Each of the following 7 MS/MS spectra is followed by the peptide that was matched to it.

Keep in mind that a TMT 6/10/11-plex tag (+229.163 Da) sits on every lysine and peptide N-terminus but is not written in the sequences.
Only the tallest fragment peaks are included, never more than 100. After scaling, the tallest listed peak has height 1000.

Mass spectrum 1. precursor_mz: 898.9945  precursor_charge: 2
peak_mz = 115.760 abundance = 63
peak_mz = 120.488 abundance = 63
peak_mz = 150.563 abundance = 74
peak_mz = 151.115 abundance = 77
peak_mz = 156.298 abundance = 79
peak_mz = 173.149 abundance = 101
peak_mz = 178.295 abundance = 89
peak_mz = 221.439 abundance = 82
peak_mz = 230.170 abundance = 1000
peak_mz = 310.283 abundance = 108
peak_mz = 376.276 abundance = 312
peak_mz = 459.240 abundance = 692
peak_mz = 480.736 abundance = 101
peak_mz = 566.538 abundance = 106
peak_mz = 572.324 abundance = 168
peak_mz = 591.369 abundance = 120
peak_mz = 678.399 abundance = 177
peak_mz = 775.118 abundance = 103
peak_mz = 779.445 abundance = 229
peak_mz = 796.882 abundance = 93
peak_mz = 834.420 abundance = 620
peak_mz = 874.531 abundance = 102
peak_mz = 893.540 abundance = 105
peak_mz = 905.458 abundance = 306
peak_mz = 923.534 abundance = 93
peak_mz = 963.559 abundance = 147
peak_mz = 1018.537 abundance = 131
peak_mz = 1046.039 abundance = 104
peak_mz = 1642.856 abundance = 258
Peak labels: [(376.28, "y1 +K"), (591.37, "y3 +TN"), (678.40, "y4 +S"), (779.45, "y5 +T"), (963.56, "y7 +AI"), (459.24, "b3 +GGD"), (572.32, "b4 +L"), (834.42, "b6 +FD"), (905.46, "b7 +A"), (1018.54, "b8 +I"), (230.17, "tag ion")]
Plausible peptides:
1) GGDLFDAITSTNK | 99%
Mass error: +1.3 ppm | Matched intensity: 68% | Cleavages seen: 8 of 12 | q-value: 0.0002 | Precursor neutral mass: 1795.974 Da

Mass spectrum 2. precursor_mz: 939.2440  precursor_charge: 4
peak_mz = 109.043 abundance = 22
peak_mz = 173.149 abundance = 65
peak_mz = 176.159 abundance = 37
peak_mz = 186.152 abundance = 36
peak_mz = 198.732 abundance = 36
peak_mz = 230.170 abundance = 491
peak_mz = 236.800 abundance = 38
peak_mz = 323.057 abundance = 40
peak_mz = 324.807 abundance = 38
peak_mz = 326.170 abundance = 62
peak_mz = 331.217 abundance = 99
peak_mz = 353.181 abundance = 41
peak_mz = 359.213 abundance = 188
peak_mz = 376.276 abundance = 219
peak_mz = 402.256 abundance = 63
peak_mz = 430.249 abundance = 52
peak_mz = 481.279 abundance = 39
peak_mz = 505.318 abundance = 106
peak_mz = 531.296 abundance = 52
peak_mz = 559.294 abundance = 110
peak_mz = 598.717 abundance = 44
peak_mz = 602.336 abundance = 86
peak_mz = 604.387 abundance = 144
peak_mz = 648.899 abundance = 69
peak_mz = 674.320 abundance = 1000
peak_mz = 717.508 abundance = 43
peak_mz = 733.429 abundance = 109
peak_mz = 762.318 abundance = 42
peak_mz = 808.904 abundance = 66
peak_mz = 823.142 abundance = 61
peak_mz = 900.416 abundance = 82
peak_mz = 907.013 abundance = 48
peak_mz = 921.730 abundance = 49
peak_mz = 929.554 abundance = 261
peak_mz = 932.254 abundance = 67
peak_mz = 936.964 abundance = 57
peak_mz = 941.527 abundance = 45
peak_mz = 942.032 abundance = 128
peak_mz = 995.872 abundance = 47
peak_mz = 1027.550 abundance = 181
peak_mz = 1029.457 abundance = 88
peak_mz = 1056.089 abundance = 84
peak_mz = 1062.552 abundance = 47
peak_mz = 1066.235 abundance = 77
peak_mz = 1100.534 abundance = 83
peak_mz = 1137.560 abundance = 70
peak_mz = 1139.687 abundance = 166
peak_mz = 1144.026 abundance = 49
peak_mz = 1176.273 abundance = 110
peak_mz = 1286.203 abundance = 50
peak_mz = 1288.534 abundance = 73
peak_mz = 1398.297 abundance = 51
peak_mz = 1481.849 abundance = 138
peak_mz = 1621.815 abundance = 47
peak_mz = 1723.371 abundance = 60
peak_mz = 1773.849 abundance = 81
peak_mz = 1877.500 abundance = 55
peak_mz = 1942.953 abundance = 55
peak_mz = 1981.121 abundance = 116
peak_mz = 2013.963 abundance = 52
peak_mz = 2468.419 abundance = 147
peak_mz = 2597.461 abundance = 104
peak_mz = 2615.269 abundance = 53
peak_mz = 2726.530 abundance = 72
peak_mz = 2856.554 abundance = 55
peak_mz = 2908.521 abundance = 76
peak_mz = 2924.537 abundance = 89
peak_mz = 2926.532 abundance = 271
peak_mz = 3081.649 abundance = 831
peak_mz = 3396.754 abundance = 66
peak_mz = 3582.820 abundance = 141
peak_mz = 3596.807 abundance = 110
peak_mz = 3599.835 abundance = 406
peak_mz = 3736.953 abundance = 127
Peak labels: [(376.28, "y1 +K"), (505.32, "y2 +E"), (604.39, "y3 +V"), (733.43, "y4 +E"), (929.55, "y6 +PV"), (1139.69, "y8 +PL"), (1481.85, "y11 +GER"), (941.53, "y15²⁺"), (1981.12, "y16 +V"), (823.14, "y18³⁺ +KE"), (1027.55, "y23³⁺"), (359.21, "b1 +E"), (430.25, "b2 +A"), (559.29, "b3 +E"), (674.32, "b4 +D"), (900.42, "b6 +PE"), (1029.46, "b7 +E"), (1773.85, "b11"), (936.96, "b12²⁺ +V"), (2615.27, "b19"), (2013.96, "b14-NH3"), (331.22, "a1"), (402.26, "a2"), (531.30, "a3"), (326.17, "int PVE"), (230.17, "tag ion")]
Plausible peptides:
1) EAEDPEEEEKEVASLEGERPLPVEVEK | 99%
Mass error: +0.4 ppm | Matched intensity: 48% | Cleavages seen: 16 of 26 | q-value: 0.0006 | Precursor neutral mass: 3752.947 Da

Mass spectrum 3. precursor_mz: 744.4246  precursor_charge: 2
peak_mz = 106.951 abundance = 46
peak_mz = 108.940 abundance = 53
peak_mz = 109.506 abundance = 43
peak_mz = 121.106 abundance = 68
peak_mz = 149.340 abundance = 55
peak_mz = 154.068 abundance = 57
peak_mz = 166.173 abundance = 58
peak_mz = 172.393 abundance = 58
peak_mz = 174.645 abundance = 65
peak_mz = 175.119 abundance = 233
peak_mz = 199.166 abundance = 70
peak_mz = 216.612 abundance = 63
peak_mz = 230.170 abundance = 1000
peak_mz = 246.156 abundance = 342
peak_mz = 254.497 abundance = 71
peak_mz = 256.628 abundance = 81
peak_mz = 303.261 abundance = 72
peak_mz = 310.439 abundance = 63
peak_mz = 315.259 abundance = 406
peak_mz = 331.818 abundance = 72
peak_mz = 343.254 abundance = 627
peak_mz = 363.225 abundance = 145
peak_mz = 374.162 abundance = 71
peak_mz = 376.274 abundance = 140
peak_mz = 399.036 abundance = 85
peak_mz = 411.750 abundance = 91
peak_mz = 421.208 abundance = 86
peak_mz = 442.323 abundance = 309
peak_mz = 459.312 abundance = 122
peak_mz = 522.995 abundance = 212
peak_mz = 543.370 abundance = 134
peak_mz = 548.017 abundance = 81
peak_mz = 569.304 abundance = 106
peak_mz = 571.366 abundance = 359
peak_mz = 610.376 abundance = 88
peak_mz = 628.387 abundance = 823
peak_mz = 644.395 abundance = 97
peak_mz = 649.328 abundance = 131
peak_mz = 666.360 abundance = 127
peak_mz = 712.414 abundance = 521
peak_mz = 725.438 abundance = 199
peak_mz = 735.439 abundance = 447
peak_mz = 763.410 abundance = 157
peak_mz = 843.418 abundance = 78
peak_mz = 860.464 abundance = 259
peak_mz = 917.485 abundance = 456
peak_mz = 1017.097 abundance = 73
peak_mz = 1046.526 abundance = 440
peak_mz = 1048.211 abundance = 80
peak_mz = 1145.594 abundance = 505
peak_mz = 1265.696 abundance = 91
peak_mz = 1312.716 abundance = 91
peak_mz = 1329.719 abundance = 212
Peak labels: [(175.12, "y1 +R"), (246.16, "y2 +A"), (569.30, "y5 +PPE"), (666.36, "y6 +P"), (763.41, "y7 +P"), (860.46, "y8 +P"), (917.49, "y9 +G"), (1046.53, "y10 +E"), (1145.59, "y11 +V"), (343.25, "b1 +L"), (442.32, "b2 +V"), (571.37, "b3 +E"), (628.39, "b4 +G"), (725.44, "b5 +P"), (649.33, "y6-NH3"), (610.38, "b4-H2O"), (315.26, "a1"), (543.37, "a3"), (421.21, "int PPPE"), (230.17, "tag ion")]
Plausible peptides:
1) LVEGPPPPPEAR | 99%
Mass error: -0.0 ppm | Matched intensity: 65% | Cleavages seen: 9 of 11 | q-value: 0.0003 | Precursor neutral mass: 1486.835 Da

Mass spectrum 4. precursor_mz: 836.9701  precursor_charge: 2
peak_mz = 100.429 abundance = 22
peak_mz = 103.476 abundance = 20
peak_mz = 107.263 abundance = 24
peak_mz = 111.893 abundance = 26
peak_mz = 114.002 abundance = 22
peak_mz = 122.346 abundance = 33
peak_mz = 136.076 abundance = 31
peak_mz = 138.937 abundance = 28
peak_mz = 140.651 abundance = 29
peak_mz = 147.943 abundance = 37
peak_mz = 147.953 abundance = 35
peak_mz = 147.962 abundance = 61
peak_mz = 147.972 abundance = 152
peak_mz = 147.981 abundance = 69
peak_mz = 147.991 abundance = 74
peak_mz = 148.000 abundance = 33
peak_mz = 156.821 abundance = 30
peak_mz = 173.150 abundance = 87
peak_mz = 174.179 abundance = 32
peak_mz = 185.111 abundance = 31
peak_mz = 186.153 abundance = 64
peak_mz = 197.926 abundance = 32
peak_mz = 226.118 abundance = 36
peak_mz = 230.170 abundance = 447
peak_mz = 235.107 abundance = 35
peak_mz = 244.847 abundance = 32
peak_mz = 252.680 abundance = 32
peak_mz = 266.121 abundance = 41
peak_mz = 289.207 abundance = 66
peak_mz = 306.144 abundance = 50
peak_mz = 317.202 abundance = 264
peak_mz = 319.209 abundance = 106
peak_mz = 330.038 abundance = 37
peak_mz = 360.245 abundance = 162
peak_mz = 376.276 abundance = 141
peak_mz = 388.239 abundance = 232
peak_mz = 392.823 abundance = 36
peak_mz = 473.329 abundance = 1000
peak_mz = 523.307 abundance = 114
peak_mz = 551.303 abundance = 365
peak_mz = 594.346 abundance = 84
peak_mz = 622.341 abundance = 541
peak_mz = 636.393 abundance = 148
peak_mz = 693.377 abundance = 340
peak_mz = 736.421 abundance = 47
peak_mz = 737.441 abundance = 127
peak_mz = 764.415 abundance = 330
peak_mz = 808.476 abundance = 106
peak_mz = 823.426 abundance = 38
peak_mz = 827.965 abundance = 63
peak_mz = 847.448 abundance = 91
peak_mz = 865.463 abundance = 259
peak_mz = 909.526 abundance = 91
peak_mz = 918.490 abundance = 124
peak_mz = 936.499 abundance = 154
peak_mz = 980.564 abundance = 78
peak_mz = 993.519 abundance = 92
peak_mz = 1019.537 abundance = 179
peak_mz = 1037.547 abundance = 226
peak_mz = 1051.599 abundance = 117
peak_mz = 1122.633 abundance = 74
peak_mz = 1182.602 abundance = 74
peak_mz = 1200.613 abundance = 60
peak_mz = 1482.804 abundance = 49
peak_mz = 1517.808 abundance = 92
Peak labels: [(376.28, "y1 +K"), (473.33, "y2 +P"), (636.39, "y3 +Y"), (737.44, "y4 +T"), (808.48, "y5 +A"), (909.53, "y6 +T"), (980.56, "y7 +A"), (1051.60, "y8 +A"), (1122.63, "y9 +A"), (317.20, "b1 +S"), (388.24, "b2 +A"), (551.30, "b3 +Y"), (622.34, "b4 +A"), (693.38, "b5 +A"), (764.42, "b6 +A"), (865.46, "b7 +T"), (936.50, "b8 +A"), (1037.55, "b9 +T"), (1200.61, "b10 +Y"), (847.45, "b7-H2O"), (918.49, "b8-H2O"), (1019.54, "b9-H2O"), (1182.60, "b10-H2O"), (289.21, "a1"), (360.25, "a2"), (523.31, "a3"), (594.35, "a4"), (736.42, "a6"), (827.97, "p-H2O²⁺"), (235.11, "int AY"), (306.14, "int AYA"), (136.08, "immonium Y"), (230.17, "tag ion")]
Plausible peptides:
1) SAYAAATATYPK | 99%
Mass error: +1.1 ppm | Matched intensity: 80% | Cleavages seen: 11 of 11 | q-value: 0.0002 | Precursor neutral mass: 1671.926 Da

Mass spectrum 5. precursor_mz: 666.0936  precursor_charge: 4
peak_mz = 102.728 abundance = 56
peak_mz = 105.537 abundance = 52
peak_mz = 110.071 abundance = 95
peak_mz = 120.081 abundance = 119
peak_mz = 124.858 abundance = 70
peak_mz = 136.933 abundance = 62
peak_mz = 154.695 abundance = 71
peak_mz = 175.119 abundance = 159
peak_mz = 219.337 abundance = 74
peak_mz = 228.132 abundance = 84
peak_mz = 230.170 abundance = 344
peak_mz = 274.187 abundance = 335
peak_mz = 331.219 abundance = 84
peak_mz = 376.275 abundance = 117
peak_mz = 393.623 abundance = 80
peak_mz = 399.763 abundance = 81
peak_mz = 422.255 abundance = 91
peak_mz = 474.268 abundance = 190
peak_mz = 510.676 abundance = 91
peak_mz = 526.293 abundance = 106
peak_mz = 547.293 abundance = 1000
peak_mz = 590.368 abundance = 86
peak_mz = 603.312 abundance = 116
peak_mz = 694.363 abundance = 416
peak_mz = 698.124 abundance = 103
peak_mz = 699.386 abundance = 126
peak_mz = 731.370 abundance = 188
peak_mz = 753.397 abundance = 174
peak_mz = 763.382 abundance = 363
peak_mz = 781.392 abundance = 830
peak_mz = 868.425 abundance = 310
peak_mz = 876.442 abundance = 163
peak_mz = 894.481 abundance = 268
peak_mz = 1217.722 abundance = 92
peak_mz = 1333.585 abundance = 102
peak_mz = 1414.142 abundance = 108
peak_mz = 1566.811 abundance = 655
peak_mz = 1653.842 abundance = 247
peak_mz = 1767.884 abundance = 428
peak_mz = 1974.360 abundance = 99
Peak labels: [(175.12, "y1 +R"), (274.19, "y2 +V"), (474.27, "y4 +AE"), (603.31, "y5 +E"), (731.37, "y6 +Q"), (868.43, "y7 +H"), (1566.81, "y11"), (1653.84, "y12 +S"), (1767.88, "y13 +N"), (331.22, "b1 +T"), (547.29, "b3 +TD"), (694.36, "b4 +F"), (781.39, "b5 +S"), (894.48, "b6 +L"), (763.38, "b5-H2O"), (753.40, "a5"), (228.13, "int LN"), (699.39, "int PEKD"), (110.07, "immonium H"), (120.08, "immonium F"), (230.17, "tag ion")]
Plausible peptides:
1) TTDFSLNSPEKDHQEAEVR | 99%
Mass error: +0.2 ppm | Matched intensity: 79% | Cleavages seen: 13 of 18 | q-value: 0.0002 | Precursor neutral mass: 2660.345 Da

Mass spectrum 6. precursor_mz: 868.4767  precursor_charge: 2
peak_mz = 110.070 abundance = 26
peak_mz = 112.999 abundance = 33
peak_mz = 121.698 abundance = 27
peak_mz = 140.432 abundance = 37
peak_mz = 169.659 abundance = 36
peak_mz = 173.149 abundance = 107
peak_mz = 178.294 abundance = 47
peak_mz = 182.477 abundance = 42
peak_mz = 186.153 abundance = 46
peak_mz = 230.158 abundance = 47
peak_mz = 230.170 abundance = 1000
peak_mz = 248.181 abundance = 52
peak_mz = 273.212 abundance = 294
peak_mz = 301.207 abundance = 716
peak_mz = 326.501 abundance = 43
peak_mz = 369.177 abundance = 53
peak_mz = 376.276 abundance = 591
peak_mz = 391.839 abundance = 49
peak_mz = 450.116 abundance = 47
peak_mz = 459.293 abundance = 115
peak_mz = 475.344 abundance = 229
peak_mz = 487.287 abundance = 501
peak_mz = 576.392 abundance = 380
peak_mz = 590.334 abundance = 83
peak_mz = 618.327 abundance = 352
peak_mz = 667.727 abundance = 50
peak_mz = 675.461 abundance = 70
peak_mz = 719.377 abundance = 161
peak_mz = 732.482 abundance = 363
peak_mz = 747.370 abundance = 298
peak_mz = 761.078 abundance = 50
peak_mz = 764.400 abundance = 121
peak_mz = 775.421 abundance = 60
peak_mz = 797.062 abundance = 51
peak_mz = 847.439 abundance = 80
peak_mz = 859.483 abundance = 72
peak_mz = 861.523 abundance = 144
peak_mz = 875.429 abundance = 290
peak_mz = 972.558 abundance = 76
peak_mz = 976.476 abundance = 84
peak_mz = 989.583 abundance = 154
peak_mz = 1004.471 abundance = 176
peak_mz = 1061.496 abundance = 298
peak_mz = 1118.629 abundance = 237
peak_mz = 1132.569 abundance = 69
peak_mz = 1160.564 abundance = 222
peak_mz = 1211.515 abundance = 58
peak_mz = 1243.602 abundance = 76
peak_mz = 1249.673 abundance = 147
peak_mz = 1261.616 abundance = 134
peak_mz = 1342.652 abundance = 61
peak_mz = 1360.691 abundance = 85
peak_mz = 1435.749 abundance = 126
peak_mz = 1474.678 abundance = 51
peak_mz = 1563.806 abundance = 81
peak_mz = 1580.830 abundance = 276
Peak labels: [(376.28, "y1 +K"), (475.34, "y2 +V"), (576.39, "y3 +T"), (675.46, "y4 +V"), (732.48, "y5 +G"), (861.52, "y6 +E"), (989.58, "y7 +Q"), (1118.63, "y8 +E"), (1249.67, "y9 +M"), (1435.75, "y10 +W"), (301.21, "b1 +A"), (487.29, "b2 +W"), (618.33, "b3 +M"), (747.37, "b4 +E"), (875.43, "b5 +Q"), (1004.47, "b6 +E"), (1061.50, "b7 +G"), (1160.56, "b8 +V"), (1261.62, "b9 +T"), (972.56, "y7-NH3"), (1243.60, "b9-H2O"), (273.21, "a1"), (459.29, "a2"), (590.33, "a3"), (719.38, "a4"), (847.44, "a5"), (976.48, "a6"), (1132.57, "a8"), (230.17, "tag ion")]
Plausible peptides:
1) AWMEQEGVTVK | 99%
Mass error: +0.5 ppm | Matched intensity: 81% | Cleavages seen: 10 of 10 | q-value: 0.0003 | Precursor neutral mass: 1734.939 Da

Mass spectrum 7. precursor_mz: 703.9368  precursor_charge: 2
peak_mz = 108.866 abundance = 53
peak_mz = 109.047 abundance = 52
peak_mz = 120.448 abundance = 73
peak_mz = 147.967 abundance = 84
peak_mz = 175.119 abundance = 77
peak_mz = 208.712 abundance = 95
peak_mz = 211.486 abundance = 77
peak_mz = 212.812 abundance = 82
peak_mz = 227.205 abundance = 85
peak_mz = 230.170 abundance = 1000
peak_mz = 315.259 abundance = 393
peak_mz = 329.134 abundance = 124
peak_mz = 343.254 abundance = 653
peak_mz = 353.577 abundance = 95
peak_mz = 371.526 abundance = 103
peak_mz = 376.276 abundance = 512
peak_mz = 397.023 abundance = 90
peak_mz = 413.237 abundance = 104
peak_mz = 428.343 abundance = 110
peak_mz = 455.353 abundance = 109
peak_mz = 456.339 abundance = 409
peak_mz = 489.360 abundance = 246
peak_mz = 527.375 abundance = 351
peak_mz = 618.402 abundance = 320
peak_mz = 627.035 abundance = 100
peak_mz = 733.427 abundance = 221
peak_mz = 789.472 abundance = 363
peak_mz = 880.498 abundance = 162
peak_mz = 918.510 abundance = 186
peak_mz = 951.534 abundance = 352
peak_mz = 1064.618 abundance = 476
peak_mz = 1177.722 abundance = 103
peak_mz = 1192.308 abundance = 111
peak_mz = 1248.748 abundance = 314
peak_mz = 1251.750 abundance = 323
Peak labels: [(376.28, "y1 +K"), (489.36, "y2 +L"), (618.40, "y3 +E"), (733.43, "y4 +D"), (880.50, "y5 +F"), (951.53, "y6 +A"), (1064.62, "y7 +I"), (343.25, "b1 +I"), (456.34, "b2 +I"), (527.38, "b3 +A"), (789.47, "b5 +FD"), (918.51, "b6 +E"), (315.26, "a1"), (428.34, "a2"), (230.17, "tag ion")]
Plausible peptides:
1) IIAFDELK | 99%
Mass error: +0.3 ppm | Matched intensity: 72% | Cleavages seen: 7 of 7 | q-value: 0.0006 | Precursor neutral mass: 1405.859 Da

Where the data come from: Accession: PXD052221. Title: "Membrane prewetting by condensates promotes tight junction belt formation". Source organism: Canis lupus familiaris. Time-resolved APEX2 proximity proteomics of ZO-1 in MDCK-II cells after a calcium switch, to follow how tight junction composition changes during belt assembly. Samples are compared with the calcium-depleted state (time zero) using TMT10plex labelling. The protease used was trypsin. Acquisition was done on Orbitrap Fusion Lumos.